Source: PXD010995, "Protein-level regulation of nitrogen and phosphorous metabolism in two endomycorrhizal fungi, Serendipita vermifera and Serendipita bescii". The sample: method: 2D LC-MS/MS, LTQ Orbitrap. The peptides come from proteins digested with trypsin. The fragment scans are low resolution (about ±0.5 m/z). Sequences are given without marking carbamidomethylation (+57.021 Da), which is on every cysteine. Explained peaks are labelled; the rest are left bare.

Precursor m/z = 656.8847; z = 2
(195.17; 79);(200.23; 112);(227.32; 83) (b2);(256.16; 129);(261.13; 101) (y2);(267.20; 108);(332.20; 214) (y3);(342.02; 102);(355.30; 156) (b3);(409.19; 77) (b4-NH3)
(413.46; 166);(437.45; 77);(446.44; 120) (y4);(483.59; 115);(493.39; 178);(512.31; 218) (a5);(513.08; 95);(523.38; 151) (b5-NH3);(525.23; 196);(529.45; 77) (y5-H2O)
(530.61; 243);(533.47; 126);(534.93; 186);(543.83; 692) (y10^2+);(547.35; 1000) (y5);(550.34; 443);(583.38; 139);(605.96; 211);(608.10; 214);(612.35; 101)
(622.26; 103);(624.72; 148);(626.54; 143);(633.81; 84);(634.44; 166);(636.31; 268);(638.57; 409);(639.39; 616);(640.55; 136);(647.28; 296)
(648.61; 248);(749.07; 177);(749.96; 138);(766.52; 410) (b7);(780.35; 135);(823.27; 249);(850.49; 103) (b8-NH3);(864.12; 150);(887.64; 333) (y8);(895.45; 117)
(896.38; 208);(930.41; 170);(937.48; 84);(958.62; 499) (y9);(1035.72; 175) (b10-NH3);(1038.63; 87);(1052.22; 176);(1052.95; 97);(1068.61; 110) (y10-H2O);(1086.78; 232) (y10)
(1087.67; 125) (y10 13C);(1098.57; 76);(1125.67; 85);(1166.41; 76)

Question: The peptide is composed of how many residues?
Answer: A total of 12 residues.

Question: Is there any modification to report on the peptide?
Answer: Nope.

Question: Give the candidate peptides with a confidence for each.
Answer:
#1 ILQANLITNANK (firm)